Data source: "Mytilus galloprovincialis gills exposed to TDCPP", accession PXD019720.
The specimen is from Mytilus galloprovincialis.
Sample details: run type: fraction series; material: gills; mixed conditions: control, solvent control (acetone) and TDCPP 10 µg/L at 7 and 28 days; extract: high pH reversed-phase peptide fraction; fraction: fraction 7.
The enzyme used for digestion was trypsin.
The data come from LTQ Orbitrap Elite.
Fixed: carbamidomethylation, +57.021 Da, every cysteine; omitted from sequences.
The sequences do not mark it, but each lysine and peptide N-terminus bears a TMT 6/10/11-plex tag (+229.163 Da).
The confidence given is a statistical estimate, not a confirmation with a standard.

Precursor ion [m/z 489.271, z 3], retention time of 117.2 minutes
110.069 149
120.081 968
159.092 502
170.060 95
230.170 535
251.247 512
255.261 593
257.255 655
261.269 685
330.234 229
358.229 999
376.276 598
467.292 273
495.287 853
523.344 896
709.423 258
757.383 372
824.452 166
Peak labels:
376.276	y1 +K
523.344	y2 +F
709.423	y3 +W
824.452	y4 +D
358.229	b1 +Q
495.287	b2 +H
757.383	b4 +FD
330.234	a1
467.292	a2
110.069	imm. H
120.081	imm. F
159.092	imm. W
230.170	tag ion
Leading candidate: QHFDWFK - 99%
Molecular formula: C66[13C]8H102N14[15N]2O15
Share of listed intensity explained: 73%
Bond coverage: 6 of 6
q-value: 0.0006
Source protein: Collagen, type VI, alpha (MGAL_10B022863, A0A8B6H779)
Species: Mytilus galloprovincialis
Order taken from the database: none